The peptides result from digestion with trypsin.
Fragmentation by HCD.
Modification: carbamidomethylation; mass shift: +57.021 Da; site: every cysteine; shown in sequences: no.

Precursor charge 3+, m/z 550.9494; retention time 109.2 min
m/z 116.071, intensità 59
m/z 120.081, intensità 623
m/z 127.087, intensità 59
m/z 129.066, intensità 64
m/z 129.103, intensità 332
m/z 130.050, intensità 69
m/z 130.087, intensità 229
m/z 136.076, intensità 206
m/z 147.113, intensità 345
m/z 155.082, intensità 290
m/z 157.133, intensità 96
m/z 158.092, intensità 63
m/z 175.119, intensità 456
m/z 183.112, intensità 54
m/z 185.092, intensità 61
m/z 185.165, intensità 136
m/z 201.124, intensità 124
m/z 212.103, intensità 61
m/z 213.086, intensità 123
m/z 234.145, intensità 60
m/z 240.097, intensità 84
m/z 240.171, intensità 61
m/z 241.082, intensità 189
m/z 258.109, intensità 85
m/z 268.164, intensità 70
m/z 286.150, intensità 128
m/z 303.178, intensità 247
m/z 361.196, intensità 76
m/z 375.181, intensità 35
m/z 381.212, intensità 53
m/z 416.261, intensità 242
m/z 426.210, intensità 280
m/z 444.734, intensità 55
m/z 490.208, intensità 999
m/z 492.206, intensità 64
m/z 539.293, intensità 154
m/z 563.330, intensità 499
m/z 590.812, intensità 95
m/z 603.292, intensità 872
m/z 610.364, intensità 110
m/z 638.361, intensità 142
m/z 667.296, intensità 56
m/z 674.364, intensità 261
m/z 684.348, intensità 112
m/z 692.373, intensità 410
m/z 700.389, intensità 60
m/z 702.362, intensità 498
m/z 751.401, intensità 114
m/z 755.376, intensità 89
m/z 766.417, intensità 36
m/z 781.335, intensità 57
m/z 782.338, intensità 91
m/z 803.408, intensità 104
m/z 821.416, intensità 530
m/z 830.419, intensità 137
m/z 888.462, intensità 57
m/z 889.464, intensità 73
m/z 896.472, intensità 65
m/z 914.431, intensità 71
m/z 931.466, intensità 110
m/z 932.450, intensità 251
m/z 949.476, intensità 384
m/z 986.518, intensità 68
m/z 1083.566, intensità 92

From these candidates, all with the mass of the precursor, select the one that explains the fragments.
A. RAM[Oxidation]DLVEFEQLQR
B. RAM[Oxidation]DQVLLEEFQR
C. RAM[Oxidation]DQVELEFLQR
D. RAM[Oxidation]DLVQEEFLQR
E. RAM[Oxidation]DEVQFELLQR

Candidate D. Count of matched b and y ions: 8 for A, 6 for B, 7 for C, 12 for D and 5 for E.

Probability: 99%
Ions assigned: 120.081 F immonium; 158.092 y1-17; 175.119 y1; 240.097 internal QE-18; 258.109 internal QE; 286.150 y2-17; 303.178 y2; 375.181 b3; 416.261 y3; 426.210 b4-64; 490.208 b4; 539.293 b5-64; 563.330 y4; 603.292 b5; 638.361 b6-64; 674.364 y5-18; 684.348 b6-18; 692.373 y5; 702.362 b6; 766.417 b7-64; 803.408 y6-18; 821.416 y6; 830.419 b7; 931.466 y7-18; 932.450 y7-17; 949.476 y7